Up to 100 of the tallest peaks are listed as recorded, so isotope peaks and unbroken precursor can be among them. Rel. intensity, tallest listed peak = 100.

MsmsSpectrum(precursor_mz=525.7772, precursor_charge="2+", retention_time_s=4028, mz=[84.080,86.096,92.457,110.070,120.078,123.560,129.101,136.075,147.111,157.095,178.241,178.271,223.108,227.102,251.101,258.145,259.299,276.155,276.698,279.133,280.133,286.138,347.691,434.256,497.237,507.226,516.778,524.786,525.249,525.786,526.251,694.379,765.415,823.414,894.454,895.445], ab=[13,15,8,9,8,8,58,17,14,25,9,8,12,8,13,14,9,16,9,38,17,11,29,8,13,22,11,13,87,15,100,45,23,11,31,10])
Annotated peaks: 147.111 = y1 +K, 434.256 = y4 +SSL, 694.379 = y6 +PY, 347.691 = y6(2+), 765.415 = y7 +A, 894.454 = y8 +E, 157.095 = b2 +GV, 286.138 = b3 +E, 129.101 = a2, 258.145 = a3, 516.778 = precursor-H2O(2+), 223.108 = YS-CO internal, 251.101 = YS internal, 84.080 = imm K-NH3, 86.096 = imm L/I, 136.075 = imm Y
Likeliest peptide: GVEAPYSSLK, probability 0.99
Mods: none; Elemental formula: C47H75N11O16; Calculated monoisotopic mass: 1049.5393 Da; Precursor error: +0.5 ppm; Share of listed intensity explained: 45%; Backbone bonds with an ion: 5 of 9; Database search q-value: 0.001; Residues whose order the peaks leave open: G1-V2, P5-Y6, S7-L9

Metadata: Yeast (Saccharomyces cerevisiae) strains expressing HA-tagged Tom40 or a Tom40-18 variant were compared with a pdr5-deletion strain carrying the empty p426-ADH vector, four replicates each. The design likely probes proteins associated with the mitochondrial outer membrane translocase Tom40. Conditions of this sample: organism: Saccharomyces cerevisiae. Proteins were subjected to digestion with trypsin. Fragmentation technique: HCD.